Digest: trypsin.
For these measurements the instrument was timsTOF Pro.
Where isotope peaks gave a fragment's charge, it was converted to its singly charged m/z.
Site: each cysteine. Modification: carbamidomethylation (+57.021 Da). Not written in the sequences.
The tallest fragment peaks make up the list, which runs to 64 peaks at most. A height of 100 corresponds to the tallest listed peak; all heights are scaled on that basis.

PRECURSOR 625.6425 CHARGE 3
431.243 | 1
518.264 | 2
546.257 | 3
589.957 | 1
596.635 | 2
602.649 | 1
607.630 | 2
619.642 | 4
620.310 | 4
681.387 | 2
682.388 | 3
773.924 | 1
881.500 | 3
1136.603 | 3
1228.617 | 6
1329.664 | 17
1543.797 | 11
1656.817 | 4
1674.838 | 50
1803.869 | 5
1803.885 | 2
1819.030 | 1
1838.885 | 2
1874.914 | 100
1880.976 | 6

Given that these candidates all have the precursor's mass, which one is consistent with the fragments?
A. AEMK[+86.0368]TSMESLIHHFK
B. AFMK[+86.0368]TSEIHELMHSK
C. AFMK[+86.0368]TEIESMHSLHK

The answer is A.

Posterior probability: 90%
Fragment assignments: y3 (431.243), y5 (681.387), y7 (881.500), y10 (1228.617), y11 (1329.664), y12 (1543.797), y13 (1674.838), y14 (1803.869), b4 (546.257), y13-H2O (1656.817), a4 (518.264), precursor-H2O^3 (619.642), precursor (1874.914)